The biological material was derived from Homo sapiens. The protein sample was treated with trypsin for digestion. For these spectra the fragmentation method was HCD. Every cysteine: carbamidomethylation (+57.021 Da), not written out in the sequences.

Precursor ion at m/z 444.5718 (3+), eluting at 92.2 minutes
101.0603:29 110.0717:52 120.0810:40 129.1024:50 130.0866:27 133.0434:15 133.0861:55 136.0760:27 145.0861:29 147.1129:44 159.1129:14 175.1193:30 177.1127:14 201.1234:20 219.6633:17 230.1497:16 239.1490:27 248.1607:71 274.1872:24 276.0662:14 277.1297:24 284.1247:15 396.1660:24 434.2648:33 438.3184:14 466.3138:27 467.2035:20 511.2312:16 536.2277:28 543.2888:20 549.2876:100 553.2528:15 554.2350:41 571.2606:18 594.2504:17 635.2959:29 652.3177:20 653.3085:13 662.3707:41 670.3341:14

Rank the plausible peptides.
QFHASVIDSVTK (confidence 0.99)

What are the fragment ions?
110.0717 = Imm-H, 120.0810 = Imm-F, 129.1024 = y1-H2O, 130.0866 = y1-NH3, 147.1129 = y1, 201.1234 = int(VT), 230.1497 = y2-H2O, 248.1607 = y2, 277.1297 = b5-H2O++, 396.1660 = b3-NH3, 434.2648 = y4, 467.2035 = b4-NH3, 549.2876 = y5, 553.2528 = b5-H2O, 554.2350 = b5-NH3, 571.2606 = b5, 652.3177 = b6-H2O, 653.3085 = b6-NH3, 662.3707 = y6, 670.3341 = b6